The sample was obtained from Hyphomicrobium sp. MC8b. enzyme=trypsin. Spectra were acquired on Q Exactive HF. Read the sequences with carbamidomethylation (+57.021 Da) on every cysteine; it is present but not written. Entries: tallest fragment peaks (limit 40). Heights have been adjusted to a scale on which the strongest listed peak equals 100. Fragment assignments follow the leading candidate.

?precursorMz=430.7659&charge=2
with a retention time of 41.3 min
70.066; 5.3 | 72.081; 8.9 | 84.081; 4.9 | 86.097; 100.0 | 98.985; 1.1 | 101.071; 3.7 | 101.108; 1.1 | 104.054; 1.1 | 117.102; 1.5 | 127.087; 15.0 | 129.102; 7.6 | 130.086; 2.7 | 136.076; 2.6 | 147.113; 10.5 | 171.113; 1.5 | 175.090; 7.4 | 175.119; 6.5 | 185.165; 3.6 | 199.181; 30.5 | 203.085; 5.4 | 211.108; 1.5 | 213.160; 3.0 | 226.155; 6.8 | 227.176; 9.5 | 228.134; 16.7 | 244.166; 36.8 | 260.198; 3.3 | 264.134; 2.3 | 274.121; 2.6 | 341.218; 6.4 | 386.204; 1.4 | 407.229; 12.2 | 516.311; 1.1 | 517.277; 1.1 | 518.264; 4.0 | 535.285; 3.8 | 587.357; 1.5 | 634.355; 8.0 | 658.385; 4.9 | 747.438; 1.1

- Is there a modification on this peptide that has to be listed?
  No reportable modification.

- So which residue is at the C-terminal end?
  Lysine, i.e. K.

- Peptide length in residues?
  Its length is 7 residues.

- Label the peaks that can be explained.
  70.066 [immonium P], 72.081 [immonium V], 84.081 [immonium K-NH3], 86.097 [immonium L/I], 101.071 [immonium Q], 101.108 [immonium K], 129.102 [y1-H2O], 130.086 [y1-NH3], 136.076 [immonium Y], 147.113 [y1], 185.165 [LV-CO internal], 199.181 [a2], 213.160 [LV internal], 226.155 [y2-H2O], 227.176 [b2], 228.134 [VQ internal], 244.166 [y2], 341.218 [LVQ internal], 407.229 [y3], 517.277 [y4-H2O], 518.264 [y4-NH3], 535.285 [y4], 634.355 [y5], 747.438 [y6]

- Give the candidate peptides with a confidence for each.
  * LLVQYPK [0.99]

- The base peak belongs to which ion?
  The peak at m/z 86.097 is immonium L/I: the immonium ion of leucine or isoleucine.

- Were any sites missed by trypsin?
  No.

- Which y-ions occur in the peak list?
  y1, y2, y3, y4, y5 and y6.

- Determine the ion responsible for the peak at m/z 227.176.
  The peak at m/z 227.176 belongs to b2, i.e. the first 2 residues (LL), charge 1+.